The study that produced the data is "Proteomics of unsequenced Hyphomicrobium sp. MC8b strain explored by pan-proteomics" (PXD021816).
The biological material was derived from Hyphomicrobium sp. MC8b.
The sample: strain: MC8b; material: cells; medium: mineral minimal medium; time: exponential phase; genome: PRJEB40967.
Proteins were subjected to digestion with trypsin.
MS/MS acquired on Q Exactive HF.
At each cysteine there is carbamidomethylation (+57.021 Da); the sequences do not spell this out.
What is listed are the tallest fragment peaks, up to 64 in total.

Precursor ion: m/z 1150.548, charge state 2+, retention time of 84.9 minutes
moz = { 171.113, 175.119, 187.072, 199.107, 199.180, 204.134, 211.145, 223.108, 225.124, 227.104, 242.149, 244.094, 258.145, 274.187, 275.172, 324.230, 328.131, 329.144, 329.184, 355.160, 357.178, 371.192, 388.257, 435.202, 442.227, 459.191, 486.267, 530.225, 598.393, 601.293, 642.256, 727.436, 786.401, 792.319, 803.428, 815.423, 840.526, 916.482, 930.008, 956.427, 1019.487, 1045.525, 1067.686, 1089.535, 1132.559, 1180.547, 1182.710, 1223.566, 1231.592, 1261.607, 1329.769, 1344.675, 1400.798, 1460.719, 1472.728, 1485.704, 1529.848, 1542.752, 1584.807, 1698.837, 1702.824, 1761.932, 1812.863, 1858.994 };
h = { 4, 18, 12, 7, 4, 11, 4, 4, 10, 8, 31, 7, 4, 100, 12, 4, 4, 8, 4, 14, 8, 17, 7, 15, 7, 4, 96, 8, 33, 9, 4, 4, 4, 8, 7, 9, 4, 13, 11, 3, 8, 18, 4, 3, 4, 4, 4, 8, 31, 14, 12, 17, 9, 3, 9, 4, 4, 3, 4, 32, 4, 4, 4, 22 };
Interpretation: GLGEMNPEQLWETTLDPDVR (0.99)
Explained intensity: 60%
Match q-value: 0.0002
Order taken from the database: G1-L2, G3-E4, P7-E8, T14-L15, P17-D18
What each peak is: 274.187 is y2 | 486.267 is y4 | 1698.837 is y14 | 1231.592 is y10 | 242.149 is internal QL | 175.119 is y1 | 1045.525 is y9 | 1344.675 is y11 | 371.192 is internal EQL | 355.160 is internal PEQ | 916.482 is y8 | 187.072 is internal GE | 1472.728 is y12 | 601.293 is y5 | 815.423 is y7 | 357.178 is b4 | 227.104 is internal PE | 199.107 is internal PE-CO | 329.184 is a4 | 171.113 is b2 | 1812.863 is y15 | 956.427 is b9